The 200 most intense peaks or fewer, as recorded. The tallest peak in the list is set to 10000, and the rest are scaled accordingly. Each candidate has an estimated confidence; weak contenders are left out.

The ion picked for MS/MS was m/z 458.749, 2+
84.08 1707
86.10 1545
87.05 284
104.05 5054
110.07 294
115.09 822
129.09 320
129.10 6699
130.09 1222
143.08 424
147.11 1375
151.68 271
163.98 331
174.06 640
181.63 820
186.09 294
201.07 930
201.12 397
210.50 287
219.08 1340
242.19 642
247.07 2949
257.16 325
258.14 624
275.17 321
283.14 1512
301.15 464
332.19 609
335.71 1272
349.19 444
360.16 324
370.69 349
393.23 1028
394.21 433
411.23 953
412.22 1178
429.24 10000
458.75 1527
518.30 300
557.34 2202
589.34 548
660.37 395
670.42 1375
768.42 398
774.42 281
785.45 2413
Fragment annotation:
- Imm-K-NH3, 84.08
- Imm-L/I, 86.10
- Imm-M, 104.05
- y(1)-H2O, 129.10
- y(1)-NH3, 130.09
- y(1), 147.11
- int GQ, 186.09
- a(2), 219.08
- int LK, 242.19
- b(2), 247.07
- y(2)-H2O, 257.16
- y(2)-NH3, 258.14
- y(2), 275.17
- int PGQ, 283.14
- y(3), 332.19
- y(6) 2+, 335.71
- b(3), 360.16
- y(7) 2+, 393.23
- y(4)-H2O, 411.23
- y(4)-NH3, 412.22
- y(4), 429.24
- precursor 2+, 458.75
- y(5), 557.34
- y(6), 670.42
- y(7)-NH3, 768.42
- y(7), 785.45
Proposed sequence: MDLKPGQK [confident]
Mods: none
Formula: C39H69N11O12S
Calculated monoisotopic mass: 915.4848 Da
Share of listed intensity explained: 84%
Bond coverage: 7 of 7
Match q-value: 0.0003
Observed mass: 915.483 Da

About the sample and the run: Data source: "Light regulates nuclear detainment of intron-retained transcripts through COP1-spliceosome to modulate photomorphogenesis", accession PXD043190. The analysed material came from Arabidopsis thaliana. Sample details: genotype: DCS3 overexpression (HA tag); treatment: immunoprecipitation bait DCS3 (HA tag). Digest: trypsin. Measured on Orbitrap Fusion (HCD).